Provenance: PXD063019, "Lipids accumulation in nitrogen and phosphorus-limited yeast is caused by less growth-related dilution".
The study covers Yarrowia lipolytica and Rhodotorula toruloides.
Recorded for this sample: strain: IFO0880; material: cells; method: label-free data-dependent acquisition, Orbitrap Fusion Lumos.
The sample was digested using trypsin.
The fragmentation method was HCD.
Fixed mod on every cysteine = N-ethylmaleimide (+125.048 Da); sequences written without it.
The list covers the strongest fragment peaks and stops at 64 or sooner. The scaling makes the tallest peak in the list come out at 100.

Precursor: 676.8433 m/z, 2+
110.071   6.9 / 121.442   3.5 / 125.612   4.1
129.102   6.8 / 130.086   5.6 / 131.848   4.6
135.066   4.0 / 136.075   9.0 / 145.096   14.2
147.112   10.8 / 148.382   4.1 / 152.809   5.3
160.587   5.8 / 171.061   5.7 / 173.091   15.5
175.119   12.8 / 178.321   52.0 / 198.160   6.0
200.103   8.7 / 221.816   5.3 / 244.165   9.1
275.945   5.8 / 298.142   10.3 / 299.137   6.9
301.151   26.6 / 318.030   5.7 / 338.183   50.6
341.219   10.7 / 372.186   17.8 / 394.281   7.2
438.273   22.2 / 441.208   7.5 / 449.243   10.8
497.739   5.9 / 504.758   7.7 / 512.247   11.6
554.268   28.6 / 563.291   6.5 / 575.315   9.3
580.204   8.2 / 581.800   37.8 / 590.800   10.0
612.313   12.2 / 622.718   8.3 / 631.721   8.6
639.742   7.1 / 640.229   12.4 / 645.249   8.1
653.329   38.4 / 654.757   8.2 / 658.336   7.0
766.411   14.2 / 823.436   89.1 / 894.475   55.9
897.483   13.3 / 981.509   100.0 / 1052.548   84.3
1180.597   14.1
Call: TAQASAGLVTDYR (0.99)
Modifications: none; Molecular formula: C57H93N17O21; Calculated monoisotopic mass: 1351.6732 Da; Intensity explained: 66%; Bonds covered: 10 of 12; Precursor neutral mass: 1351.672 Da; Residues whose order the peaks leave open: T1-A2, T10-D11
Fragment matches:
y9 981.509
y7 823.436
y10 1052.548
y8 894.475
y2 338.183
y5 653.329
y11-H2O++ 581.800
y4 554.268
b3 301.151
b4 372.186
b2 173.091
a2 145.096
y6 766.411
y11 1180.597
y1 175.119
b6-H2O 512.247
internal AGLV 341.219
y11++ 590.800
Y immonium 136.075
internal AQ 200.103
b5-H2O 441.208